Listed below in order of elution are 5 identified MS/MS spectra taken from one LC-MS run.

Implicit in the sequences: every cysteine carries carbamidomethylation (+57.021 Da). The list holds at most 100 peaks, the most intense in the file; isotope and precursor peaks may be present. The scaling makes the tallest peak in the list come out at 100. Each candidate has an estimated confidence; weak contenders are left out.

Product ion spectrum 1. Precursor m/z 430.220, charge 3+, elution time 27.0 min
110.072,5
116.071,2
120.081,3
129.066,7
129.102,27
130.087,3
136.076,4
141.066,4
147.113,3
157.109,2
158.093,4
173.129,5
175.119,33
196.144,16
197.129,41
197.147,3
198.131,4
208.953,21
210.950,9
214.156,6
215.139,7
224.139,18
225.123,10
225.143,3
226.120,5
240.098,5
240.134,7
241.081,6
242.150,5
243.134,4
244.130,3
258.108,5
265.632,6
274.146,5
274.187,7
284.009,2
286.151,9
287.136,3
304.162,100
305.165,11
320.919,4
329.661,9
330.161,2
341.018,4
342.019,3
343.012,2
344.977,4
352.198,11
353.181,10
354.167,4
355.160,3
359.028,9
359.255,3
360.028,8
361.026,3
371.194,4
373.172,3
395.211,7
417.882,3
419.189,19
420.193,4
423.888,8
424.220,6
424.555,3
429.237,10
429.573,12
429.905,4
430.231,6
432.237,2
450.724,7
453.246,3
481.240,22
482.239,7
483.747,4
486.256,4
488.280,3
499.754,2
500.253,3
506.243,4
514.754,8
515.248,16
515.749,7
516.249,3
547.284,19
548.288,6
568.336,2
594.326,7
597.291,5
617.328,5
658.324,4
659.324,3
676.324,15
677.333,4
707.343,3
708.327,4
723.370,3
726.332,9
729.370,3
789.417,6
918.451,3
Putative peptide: QLQELEKDER at M+1
Chance of being right: 0.90
Molecular formula: C53H90N16O21
Peaks accounted for:
mz,ion
157.109,y1-H2O
158.093,y1-NH3
175.119,y1
214.156,a2
215.139,internal EL-CO
224.139,b2-H2O
225.123,b2-NH3
225.143,b2-H2O+i
240.098,internal QE-H2O
242.150,b2
243.134,internal EL
244.130,internal KD
258.108,internal QE
265.632,y4-NH3^2
274.146,y4^2
286.151,y2-H2O
287.136,y2-NH3
304.162,y2
305.165,y2+i
329.661,y5-H2O^2
330.161,y5-H2O^2+i
352.198,b3-H2O
353.181,b3-NH3
355.160,internal EKD-H2O
371.194,internal LQE
373.172,internal EKD
395.211,y6^2
419.189,y3
420.193,y3+i
423.888,prec-H2O^3
424.220,prec-H2O^3+i
424.555,prec-H2O^3+2i
450.724,y7-H2O^2
481.240,b4-H2O
482.239,b4-H2O+i
483.747,b8-H2O^2
486.256,internal LEKD
514.754,y8-H2O^2
515.248,y8-NH3^2
515.749,y8-NH3^2+i
516.249,y8-NH3^2+2i
547.284,y4
548.288,y4+i
594.326,b5-H2O
676.324,y5
677.333,y5+i
723.370,b6-H2O
789.417,y6
918.451,y7

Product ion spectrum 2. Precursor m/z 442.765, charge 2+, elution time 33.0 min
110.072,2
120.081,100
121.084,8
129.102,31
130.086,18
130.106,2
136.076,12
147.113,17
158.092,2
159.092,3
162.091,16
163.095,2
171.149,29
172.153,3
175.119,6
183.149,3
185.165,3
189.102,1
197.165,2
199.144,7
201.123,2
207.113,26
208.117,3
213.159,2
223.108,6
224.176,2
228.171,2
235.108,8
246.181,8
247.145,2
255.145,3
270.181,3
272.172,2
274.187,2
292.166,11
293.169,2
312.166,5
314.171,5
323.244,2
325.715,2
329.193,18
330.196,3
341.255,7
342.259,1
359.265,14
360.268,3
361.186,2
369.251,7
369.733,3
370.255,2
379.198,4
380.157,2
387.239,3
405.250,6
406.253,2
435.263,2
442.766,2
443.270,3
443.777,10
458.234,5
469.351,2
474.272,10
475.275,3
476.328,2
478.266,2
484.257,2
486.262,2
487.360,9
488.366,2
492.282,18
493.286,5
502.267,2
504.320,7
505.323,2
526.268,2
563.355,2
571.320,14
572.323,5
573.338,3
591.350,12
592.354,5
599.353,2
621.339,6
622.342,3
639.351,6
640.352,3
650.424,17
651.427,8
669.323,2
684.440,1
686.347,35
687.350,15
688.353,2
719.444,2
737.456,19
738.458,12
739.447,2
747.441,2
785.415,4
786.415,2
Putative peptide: FSYKLVK
Chance of being right: 0.99
Molecular formula: C44H69N9O10
Peaks accounted for:
mz,ion
120.081,imm(F)
121.084,imm(F)+i
129.102,y1-H2O
130.086,y1-NH3
130.106,y1-H2O+i
136.076,imm(Y)
147.113,y1
185.165,internal LV-CO
207.113,a2
208.117,a2+i
213.159,internal LV
228.171,y2-H2O
235.108,b2
246.181,y2
292.166,internal YK
293.169,internal YK+i
325.715,y5^2
341.255,y3-H2O
342.259,y3-H2O+i
359.265,y3
360.268,y3+i
361.186,internal SYK-H2O
379.198,internal SYK
380.157,b3-H2O
405.250,internal YKL
406.253,internal YKL+i
442.766,prec^2
443.270,prec^2+i
469.351,y4-H2O
487.360,y4
488.366,y4+i
492.282,internal SYKL
493.286,internal SYKL+i
504.320,internal YKLV
505.323,internal YKLV+i
526.268,b4
621.339,b5-H2O
622.342,b5-H2O+i
639.351,b5
640.352,b5+i
650.424,y5
651.427,y5+i
719.444,y6-H2O
737.456,y6
738.458,y6+i

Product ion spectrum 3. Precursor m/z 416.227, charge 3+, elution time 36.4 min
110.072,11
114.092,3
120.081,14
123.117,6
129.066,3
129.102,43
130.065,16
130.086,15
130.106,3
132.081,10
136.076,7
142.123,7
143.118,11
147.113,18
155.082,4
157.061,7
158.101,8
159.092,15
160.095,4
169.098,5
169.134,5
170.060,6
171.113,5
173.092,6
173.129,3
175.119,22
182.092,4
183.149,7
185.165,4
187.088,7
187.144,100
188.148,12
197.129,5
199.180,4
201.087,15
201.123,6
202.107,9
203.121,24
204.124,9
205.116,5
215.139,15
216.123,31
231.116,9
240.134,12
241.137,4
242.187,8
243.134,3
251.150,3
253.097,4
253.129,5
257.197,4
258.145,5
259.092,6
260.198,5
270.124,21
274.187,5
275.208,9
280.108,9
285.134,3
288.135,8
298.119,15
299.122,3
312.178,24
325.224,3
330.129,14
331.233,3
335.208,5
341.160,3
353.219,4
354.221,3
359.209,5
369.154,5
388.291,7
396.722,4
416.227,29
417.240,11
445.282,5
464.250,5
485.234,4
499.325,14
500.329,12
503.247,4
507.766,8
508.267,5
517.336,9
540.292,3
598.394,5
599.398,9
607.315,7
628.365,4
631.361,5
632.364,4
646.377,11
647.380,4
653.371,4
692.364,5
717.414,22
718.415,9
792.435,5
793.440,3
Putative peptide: TIEWAEEIKK
Chance of being right: 0.99
Molecular formula: C57H91N13O18
Peaks accounted for:
mz,ion
129.102,y1-H2O
130.086,y1-NH3
130.106,y1-H2O+i
147.113,y1
159.092,imm(W)
160.095,imm(W)+i
187.144,a2
188.148,a2+i
197.129,b2-H2O
215.139,b2
257.197,y2-H2O
275.208,y2
330.129,internal AEE
359.209,y6^2
388.291,y3
416.227,prec^3
499.325,y4-H2O
507.766,y8-H2O^2
508.267,y8-H2O^2+i
517.336,y4
628.365,y5-H2O
646.377,y5
647.380,y5+i
717.414,y6
718.415,y6+i

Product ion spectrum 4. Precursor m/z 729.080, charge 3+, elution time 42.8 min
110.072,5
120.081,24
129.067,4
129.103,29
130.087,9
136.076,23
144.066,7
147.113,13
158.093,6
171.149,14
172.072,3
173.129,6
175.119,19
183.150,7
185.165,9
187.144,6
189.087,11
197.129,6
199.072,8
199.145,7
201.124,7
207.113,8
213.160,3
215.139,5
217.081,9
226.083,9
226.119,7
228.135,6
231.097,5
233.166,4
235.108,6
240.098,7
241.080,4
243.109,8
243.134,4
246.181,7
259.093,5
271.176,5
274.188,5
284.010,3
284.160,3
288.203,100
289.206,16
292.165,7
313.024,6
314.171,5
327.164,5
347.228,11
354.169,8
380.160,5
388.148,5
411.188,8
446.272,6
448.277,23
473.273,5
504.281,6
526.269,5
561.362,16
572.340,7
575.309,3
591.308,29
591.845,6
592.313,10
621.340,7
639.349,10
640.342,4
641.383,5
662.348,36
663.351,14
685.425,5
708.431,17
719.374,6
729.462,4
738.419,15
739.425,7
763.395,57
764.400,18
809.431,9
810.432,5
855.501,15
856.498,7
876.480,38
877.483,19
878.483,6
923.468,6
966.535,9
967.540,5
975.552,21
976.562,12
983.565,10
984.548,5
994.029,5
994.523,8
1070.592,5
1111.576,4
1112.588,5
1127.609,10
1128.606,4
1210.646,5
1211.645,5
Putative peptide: FSYKLVKTGSVVLTASTDLR
Chance of being right: 0.99
Molecular formula: C99H165N25O30
Peaks accounted for:
mz,ion
120.081,imm(F)
136.076,imm(Y)
158.093,y1-NH3
171.149,internal VV-CO
175.119,y1
185.165,internal LV-CO
187.144,internal LT-CO
189.087,internal ST
197.129,internal LT-H2O
199.072,internal TD-H2O
199.145,internal VV
207.113,a2
213.160,internal LV
215.139,internal LT
217.081,internal TD
235.108,b2
271.176,y2-NH3
288.203,y2
289.206,y2+i
292.165,internal YK
380.160,b3-H2O
504.281,y4
526.269,b4
591.308,y5
592.313,y5+i
621.340,b5-H2O
639.349,b5
662.348,y6
663.351,y6+i
738.419,b6
739.425,b6+i
763.395,y7
764.400,y7+i
876.480,y8
877.483,y8+i
878.483,y8+2i
975.552,y9
976.562,y9+i

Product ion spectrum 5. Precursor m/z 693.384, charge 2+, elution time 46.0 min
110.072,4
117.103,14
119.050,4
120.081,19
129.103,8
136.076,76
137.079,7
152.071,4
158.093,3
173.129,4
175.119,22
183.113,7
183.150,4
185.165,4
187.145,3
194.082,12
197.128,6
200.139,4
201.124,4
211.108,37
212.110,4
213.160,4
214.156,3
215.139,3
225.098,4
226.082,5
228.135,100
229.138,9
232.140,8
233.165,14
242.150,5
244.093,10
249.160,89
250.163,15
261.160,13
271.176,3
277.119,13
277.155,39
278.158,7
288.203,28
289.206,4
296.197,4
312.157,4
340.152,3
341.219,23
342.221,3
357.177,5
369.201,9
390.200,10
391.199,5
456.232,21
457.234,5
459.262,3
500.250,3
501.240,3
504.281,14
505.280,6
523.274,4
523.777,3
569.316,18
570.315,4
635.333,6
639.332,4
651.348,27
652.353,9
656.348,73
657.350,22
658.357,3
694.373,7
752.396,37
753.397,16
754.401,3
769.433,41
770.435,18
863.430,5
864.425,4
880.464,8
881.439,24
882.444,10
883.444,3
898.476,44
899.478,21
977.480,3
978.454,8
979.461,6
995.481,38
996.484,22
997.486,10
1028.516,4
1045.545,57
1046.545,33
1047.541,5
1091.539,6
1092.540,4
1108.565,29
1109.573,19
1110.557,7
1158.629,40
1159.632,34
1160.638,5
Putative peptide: VQLFEISLSHGR
Chance of being right: 0.99
Molecular formula: C62H100N18O18
Peaks accounted for:
mz,ion
110.072,imm(H)
120.081,imm(F)
158.093,y1-NH3
173.129,internal IS-CO
175.119,y1
183.113,internal IS-H2O
200.139,a2
201.124,internal IS
211.108,b2-NH3
212.110,b2-NH3+i
214.156,internal QL-CO
225.098,internal SH
228.135,b2
229.138,b2+i
232.140,y2
233.165,internal LF-CO
242.150,internal QL
261.160,internal LF
277.119,internal FE
341.219,b3
342.221,b3+i
369.201,y3
390.200,internal LFE
456.232,y4
457.234,y4+i
523.274,y9^2
523.777,y9^2+i
569.316,y5
570.315,y5+i
635.333,y11-NH3^2
656.348,y6
657.350,y6+i
658.357,y6+2i
769.433,y7
770.435,y7+i
880.464,y8-H2O
898.476,y8
899.478,y8+i
1028.516,y9-NH3
1045.545,y9
1046.545,y9+i
1047.541,y9+2i
1158.629,y10
1159.632,y10+i
1160.638,y10+2i

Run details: The sample was sourced from Homo sapiens. Protease used: trypsin. MS2 fragmentation method: HCD.